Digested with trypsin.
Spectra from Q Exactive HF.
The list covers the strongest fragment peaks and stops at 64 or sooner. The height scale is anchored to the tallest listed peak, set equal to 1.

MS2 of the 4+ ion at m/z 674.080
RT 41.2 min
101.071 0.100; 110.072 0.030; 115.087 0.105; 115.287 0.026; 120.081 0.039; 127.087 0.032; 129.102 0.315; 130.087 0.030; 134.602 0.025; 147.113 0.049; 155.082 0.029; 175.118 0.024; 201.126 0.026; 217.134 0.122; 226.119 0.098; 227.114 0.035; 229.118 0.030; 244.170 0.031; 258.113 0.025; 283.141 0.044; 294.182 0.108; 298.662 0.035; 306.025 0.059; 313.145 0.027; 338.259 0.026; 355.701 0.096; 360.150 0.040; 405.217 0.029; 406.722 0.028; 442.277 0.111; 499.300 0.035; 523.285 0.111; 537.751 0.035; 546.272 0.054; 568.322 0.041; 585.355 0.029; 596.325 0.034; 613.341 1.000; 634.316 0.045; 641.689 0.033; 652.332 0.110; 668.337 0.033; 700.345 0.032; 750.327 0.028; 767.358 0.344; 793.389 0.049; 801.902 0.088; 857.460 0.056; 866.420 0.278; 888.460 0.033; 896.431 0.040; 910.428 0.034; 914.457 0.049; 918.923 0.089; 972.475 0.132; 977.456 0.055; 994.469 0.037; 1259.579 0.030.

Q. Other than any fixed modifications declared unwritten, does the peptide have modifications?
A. Nope.

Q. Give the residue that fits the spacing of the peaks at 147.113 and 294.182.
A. The separation is 147.069, consistent with phenylalanine (F) at residue mass 147.068.

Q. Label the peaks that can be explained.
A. immonium Q = 101.071, immonium F = 120.081, int GP-CO = 127.087, y1-H2O = 129.102, y1-NH3 = 130.087, y1 = 147.113, int GP = 155.082, int PQ = 226.119, b2-NH3 = 227.114, int QGP = 283.141, y2 = 294.182, b6-NH3++ = 298.662, b7++ = 355.701, y3-NH3 = 405.217, b4 = 442.277, b5 = 499.300, y4 = 523.285, y9-NH3++ = 537.751, y9++ = 546.272, b6-NH3 = 596.325, b6 = 613.341, y5-H2O = 634.316, y5 = 652.332, b13-H2O++ = 700.345, y6-NH3 = 750.327, y6 = 767.358, b15-NH3++ = 793.389, b15++ = 801.902, b8 = 857.460, y7 = 866.420, y16-NH3++ = 910.428, b17++ = 914.457, y16++ = 918.923, b9 = 972.475, y8-NH3 = 977.456, y8 = 994.469, y11-NH3 = 1259.579

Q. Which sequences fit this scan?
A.
  SRVVGNPFDSKTEQGPQVDETQFK, highly likely

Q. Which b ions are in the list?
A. b4, b5, b6, b7, b8, b9, b15 and b17.

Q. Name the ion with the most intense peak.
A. The signal at m/z 613.341 is annotated b6: the first 6 residues (SRVVGN), charge 1+.

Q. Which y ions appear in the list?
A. y1, y2, y4, y5, y6, y7, y8, y9 and y16.

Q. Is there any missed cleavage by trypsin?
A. The peptide has 2, after R2 and K11.